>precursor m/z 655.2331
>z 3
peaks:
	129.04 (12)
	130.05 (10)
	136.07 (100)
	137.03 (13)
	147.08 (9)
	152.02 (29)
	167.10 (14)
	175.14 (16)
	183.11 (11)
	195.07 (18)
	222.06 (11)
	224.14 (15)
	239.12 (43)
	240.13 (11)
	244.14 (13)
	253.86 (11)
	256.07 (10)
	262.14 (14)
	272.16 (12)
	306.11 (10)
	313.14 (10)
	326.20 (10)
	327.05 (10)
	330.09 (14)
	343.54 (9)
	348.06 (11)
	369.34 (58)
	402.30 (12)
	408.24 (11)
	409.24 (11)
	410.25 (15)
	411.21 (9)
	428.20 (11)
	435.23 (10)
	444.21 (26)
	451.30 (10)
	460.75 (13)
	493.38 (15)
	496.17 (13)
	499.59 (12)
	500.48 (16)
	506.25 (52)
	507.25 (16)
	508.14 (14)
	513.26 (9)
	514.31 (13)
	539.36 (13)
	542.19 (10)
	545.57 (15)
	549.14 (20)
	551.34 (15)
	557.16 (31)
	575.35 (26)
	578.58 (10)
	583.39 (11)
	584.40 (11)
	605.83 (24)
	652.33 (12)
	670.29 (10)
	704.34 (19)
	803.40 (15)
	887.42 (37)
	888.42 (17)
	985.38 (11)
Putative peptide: THSTSS(ph)SIGS(ph)GES(ph)PFSR (prob. 40%); else THSTSSS(ph)IGS(ph)GES(ph)PFSR (prob. 35%); else THSTS(ph)SSIGS(ph)GES(ph)PFSR (prob. 10%); else THST(ph)SSSIGS(ph)GES(ph)PFSR (prob. 10%)
Too few site-determining ions to place the modification firmly.
Precursor neutral mass: 1962.677 Da
Peak annotations (top candidate): 175.14 (y1), 262.14 (y2), 506.25 (y4), 253.86 (y4^2), 542.19 (y9^2), 239.12 (b2), 326.20 (b3), 514.31 (b5), 244.14 (y2-H2O), 575.35 (y5-H3PO4), 704.34 (y6-H3PO4), 985.38 (y9-H3PO4), 493.38 (y9-H3PO4^2), 496.17 (b5-H2O), 670.29 (b7-H3PO4), 507.25 (y4+i)

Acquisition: The sample was taken from Mus musculus. Data acquired on Orbitrap Fusion Lumos. Fragment masses are of low resolution, good to about 0.5 m/z.